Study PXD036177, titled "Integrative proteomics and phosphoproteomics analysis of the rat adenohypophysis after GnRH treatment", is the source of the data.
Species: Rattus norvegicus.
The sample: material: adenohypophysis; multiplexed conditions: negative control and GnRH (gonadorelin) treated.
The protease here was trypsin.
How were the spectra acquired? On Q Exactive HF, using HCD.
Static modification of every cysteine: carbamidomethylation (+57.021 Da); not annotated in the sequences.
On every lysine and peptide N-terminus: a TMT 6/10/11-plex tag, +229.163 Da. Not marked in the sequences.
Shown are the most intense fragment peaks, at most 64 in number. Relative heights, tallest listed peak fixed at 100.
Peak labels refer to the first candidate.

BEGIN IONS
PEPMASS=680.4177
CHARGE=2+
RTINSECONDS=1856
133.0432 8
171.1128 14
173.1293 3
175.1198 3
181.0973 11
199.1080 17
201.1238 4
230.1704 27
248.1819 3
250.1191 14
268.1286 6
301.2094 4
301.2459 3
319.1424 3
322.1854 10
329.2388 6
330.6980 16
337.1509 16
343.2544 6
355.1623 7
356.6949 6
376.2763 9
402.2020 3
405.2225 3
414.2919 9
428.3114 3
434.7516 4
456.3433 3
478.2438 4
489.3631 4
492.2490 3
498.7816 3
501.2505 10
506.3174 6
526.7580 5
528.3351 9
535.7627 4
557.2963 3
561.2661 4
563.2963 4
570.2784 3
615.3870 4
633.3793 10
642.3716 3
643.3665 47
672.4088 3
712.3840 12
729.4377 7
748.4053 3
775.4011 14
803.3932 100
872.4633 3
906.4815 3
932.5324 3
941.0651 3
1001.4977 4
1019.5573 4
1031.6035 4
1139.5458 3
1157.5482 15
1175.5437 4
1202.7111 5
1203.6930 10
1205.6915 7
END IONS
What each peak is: 376.28 is y1 | 932.53 is y6 | 1031.60 is y7 | 329.24 is b1 | 428.31 is b2 | 301.25 is a1 | 230.17 is cleaved tag
Candidate sequences:
1) VVAENLEK, 90%
Modified residues: only the fixed ones
Calculated monoisotopic mass: 1358.8175 Da
Matched intensity: 10%
Cleavages seen: 3 of 7
Protein match: Beclin-1 (Becn1, Q91XJ1)
Protein positions: 205-212
Precursor neutral mass: 1358.821 Da
Order taken from the database: A3-E7